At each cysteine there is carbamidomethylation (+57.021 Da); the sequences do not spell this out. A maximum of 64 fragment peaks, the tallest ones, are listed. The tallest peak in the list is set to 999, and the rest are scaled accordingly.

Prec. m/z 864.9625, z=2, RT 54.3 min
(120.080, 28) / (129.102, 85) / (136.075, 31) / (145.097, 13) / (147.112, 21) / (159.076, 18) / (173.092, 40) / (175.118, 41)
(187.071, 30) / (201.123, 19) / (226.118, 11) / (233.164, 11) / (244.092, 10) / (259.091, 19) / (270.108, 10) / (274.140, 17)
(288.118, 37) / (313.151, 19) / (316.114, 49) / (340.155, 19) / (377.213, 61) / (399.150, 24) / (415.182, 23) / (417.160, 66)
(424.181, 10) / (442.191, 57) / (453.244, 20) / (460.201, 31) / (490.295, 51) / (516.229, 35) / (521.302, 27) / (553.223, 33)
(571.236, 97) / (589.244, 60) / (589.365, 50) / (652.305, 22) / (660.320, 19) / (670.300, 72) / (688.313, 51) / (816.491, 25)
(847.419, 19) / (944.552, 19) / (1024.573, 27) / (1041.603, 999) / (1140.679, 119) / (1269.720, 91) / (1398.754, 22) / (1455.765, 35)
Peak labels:
| m/z | ion |
|---|---|
| 1041.603 | y9 |
| 1140.679 | y10 |
| 571.236 | b6-H2O |
| 1269.720 | y11 |
| 670.300 | b7-H2O |
| 417.160 | int TGEE |
| 377.213 | y3 |
| 589.244 | b6 |
| 442.191 | b5-H2O |
| 688.313 | b7 |
| 490.295 | y4 |
| 589.365 | y5 |
| 316.114 | int GEE |
| 175.118 | y1 |
| 173.092 | b2 |
| 288.118 | int TGE |
| 1455.765 | y13 |
| 460.201 | b5 |
| 187.071 | int GE |
| 521.302 | y9 2+ |
| 1024.573 | y9-NH3 |
| 816.491 | y7 |
| 415.182 | int GEEV |
| 1398.754 | y12 |
| 453.244 | int PQNI |
| 660.320 | a7 |
| 944.552 | y8 |
| 313.151 | b4-H2O |
| 259.091 | int EE |
| 159.076 | int TG |
| 274.140 | b3 |
| 145.097 | a2 |
| 226.118 | int PQ |
| 270.108 | int TGE-H2O |
Peptide matches:
#1 TATGEEVPQNIVITTR | firm
Modified residues: none | Precursor mass error: +2.9 ppm | Share of listed intensity explained: 86% | Cleavages seen: 12 of 15 | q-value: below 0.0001 | Neutral mass: 1727.910 Da | Order not shown by the fragments: T1-A2, N10-I11

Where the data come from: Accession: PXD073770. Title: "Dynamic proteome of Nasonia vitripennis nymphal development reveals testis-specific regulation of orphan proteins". Origin (species): Nasonia vitripennis. Cleavage enzyme: trypsin. Analysis was carried out on Q Exactive HF.